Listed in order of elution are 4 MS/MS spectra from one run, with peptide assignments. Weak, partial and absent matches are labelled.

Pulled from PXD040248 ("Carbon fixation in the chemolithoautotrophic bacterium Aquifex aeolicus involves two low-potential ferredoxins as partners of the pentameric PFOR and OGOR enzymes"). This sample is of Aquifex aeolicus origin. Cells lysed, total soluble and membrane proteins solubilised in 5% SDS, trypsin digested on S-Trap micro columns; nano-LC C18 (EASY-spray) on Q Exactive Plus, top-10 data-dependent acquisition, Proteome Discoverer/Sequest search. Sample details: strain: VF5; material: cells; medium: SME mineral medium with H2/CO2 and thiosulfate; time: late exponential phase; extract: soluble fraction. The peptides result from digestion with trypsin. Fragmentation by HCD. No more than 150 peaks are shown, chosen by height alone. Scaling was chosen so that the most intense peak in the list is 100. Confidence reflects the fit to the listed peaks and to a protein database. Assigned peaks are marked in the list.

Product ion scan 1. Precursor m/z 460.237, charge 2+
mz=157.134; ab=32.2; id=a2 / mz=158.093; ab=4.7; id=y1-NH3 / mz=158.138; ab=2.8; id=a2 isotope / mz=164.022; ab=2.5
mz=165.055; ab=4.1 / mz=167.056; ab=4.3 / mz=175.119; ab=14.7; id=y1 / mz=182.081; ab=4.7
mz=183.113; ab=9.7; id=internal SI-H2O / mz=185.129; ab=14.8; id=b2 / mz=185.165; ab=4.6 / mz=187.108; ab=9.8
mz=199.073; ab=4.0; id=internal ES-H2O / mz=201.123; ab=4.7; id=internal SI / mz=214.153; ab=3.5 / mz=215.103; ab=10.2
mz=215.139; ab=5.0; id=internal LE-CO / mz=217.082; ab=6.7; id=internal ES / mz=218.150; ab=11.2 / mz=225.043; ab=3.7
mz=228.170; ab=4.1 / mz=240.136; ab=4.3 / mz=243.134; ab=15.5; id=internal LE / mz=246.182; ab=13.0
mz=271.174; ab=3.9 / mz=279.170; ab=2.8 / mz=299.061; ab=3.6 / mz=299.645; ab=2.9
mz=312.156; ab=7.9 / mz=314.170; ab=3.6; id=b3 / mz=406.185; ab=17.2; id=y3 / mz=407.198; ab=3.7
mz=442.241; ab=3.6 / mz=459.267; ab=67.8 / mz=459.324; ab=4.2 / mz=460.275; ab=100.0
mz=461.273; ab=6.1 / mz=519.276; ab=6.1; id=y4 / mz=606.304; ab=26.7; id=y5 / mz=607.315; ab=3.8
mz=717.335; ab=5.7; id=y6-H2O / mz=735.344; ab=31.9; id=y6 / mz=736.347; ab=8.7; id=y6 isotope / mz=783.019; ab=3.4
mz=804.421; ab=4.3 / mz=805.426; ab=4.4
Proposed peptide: ALESIGC[Propionamide]R, probability 75%
Observed mass: 918.459 Da

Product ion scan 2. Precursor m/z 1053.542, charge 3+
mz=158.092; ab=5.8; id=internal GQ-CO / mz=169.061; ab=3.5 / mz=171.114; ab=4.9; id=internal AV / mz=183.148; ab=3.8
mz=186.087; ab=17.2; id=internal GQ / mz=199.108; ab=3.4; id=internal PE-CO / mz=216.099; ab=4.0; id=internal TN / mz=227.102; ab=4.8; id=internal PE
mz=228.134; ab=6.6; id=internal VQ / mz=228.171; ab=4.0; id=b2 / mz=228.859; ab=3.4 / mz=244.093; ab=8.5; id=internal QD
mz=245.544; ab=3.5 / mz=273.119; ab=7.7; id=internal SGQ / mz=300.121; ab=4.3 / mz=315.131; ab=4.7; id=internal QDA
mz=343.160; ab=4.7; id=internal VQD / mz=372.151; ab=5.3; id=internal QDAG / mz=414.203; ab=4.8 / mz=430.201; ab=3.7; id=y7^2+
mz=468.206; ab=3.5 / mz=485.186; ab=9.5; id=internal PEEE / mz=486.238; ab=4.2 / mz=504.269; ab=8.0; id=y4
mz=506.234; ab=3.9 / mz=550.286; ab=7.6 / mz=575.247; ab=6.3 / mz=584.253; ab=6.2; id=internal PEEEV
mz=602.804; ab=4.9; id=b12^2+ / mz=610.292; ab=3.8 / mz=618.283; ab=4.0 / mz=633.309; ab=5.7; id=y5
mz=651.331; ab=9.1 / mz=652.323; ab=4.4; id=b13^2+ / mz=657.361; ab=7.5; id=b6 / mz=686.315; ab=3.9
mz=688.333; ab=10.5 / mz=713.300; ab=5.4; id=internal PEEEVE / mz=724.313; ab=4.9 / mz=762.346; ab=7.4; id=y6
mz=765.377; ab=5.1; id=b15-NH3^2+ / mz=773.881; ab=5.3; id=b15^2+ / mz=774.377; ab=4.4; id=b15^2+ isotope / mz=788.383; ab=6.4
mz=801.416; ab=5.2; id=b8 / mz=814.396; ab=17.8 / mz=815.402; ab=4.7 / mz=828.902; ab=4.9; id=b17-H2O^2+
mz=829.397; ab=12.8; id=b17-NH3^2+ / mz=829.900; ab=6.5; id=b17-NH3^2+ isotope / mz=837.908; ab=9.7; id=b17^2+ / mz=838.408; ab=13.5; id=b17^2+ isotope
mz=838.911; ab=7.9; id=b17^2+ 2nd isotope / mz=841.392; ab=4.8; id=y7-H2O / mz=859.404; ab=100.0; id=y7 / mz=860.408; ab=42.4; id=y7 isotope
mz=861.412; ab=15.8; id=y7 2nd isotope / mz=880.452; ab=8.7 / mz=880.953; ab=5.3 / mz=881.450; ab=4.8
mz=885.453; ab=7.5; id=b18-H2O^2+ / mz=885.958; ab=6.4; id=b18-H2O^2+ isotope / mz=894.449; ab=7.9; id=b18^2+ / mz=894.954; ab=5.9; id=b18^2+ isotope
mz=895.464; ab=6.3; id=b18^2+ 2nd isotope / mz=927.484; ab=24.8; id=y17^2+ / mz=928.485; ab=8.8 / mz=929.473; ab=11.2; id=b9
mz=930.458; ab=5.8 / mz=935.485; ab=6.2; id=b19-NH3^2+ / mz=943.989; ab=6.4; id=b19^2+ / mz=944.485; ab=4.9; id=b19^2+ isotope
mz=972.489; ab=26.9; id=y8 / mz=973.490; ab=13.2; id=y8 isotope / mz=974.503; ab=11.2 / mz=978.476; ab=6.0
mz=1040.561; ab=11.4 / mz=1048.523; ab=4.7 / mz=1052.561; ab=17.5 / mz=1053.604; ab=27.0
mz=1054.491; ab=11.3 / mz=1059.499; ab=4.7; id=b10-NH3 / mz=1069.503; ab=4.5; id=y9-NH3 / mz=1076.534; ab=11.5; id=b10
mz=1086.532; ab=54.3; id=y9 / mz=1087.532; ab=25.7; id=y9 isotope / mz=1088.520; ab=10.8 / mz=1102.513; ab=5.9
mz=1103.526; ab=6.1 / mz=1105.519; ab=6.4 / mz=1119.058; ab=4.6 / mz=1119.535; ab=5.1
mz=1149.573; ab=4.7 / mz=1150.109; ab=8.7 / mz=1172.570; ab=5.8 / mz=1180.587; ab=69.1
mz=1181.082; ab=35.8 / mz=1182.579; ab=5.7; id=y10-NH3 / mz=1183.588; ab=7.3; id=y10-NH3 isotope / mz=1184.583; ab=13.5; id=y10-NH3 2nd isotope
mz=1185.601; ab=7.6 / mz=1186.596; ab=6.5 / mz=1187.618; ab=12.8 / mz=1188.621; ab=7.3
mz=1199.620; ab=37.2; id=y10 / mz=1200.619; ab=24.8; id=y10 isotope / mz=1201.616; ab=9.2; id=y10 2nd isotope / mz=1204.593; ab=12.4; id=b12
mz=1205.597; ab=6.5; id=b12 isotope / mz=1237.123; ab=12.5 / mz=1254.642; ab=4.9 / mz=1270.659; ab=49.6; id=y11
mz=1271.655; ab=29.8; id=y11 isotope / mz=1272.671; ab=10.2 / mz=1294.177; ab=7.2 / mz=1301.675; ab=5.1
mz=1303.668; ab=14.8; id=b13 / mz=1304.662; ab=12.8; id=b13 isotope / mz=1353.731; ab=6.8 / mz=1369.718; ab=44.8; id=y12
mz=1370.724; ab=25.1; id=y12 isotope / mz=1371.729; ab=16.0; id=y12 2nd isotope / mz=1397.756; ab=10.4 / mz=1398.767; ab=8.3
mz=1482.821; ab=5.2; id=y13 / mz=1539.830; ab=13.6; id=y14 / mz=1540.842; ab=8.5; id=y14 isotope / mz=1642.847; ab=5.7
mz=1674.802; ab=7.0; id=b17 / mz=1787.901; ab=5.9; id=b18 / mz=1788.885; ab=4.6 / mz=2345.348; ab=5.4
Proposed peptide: VKTNVDSGQFGAVQDAGIVALNLPEEEVEK as its M+2 isotope, probability 99%
Formula: C137H222N36O49 | Calculated mass: 3155.5986 Da | Observed mass: 3157.604 Da (M+2 peak) | Order not fixed by the main ion series: V1-K2, T3-D6, S7-G8, G11-A12, Q14-D15, E27-K30

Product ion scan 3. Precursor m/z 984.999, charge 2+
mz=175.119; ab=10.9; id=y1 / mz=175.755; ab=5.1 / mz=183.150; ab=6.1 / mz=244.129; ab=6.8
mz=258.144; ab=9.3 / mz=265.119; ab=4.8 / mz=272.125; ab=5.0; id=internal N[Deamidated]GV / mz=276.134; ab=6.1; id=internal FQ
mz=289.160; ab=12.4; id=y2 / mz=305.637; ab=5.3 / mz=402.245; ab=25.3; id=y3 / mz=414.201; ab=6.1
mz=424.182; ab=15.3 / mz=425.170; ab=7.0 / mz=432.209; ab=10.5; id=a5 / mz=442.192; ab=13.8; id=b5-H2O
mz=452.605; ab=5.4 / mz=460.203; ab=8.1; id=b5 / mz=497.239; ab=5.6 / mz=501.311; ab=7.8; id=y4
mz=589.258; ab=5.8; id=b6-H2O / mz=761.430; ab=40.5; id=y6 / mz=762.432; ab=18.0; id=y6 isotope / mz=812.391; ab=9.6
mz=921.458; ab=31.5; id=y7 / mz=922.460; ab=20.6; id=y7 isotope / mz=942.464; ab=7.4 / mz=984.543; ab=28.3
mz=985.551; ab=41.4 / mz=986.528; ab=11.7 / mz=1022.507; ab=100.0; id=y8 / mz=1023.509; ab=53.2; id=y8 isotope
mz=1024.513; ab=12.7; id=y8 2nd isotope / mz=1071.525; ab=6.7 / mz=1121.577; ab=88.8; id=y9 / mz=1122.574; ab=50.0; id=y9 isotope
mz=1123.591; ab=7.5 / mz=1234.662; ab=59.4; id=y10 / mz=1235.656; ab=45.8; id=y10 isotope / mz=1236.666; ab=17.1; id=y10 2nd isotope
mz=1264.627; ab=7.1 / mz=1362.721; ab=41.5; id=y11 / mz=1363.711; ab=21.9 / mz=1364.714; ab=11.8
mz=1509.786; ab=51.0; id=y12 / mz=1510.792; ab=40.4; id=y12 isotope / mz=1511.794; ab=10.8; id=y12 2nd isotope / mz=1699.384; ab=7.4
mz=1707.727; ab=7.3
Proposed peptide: STN[Deamidated]GVFQLVTC[Carbamidomethyl]PYVINR, probability 90%
Formula: C87H137N23O27S | Calculated mass: 1967.9775 Da | Observed mass: 1967.983 Da | Order not fixed by the main ion series: S1-V5, P12-Y13

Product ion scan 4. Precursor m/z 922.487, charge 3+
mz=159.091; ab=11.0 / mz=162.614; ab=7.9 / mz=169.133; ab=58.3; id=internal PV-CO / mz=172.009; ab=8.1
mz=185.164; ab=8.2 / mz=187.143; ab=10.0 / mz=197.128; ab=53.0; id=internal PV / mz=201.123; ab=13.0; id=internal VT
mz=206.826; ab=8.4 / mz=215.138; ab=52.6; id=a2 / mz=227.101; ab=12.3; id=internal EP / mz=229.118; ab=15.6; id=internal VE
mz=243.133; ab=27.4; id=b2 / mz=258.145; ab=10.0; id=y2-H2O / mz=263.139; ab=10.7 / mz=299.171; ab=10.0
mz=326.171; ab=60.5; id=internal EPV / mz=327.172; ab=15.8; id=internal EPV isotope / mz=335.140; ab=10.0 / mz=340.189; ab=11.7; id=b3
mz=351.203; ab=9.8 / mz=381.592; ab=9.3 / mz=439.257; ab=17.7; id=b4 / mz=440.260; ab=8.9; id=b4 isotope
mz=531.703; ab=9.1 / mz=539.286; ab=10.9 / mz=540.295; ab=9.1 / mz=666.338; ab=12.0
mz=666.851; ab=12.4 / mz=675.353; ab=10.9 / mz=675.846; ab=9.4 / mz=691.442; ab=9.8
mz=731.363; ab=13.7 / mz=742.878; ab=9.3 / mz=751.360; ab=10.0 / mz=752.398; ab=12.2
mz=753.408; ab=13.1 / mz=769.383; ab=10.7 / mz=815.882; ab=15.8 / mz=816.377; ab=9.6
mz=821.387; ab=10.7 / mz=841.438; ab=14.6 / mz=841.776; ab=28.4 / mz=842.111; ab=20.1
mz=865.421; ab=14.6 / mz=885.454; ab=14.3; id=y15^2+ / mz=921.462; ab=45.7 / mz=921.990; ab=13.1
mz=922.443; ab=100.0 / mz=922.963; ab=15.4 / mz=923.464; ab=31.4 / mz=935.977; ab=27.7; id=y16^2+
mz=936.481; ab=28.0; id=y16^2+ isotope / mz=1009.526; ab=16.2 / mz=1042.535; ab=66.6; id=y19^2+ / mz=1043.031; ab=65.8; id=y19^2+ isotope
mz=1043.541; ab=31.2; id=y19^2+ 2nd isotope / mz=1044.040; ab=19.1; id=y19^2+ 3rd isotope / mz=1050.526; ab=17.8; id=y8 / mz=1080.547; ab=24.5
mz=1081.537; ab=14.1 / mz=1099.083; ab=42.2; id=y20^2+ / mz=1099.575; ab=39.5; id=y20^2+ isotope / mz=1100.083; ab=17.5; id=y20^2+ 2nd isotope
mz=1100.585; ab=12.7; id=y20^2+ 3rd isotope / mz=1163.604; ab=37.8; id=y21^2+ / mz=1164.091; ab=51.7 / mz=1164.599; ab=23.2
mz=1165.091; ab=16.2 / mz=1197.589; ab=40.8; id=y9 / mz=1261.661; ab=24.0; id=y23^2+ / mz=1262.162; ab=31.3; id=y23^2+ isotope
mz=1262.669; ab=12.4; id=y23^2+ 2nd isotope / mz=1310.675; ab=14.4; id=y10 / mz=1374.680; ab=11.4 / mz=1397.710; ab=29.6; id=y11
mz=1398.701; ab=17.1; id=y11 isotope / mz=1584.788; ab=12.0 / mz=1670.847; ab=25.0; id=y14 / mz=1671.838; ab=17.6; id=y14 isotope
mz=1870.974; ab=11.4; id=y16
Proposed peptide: LEPVELGGVTVSSVSLFNEDFIREK as its M+1 isotope, probability 99%
Formula: C124H198N30O41 | Calculated mass: 2763.4331 Da | Observed mass: 2764.439 Da (M+1 peak) | Order not fixed by the main ion series: L1-E2, G7-V9, S12-V14, N18-K25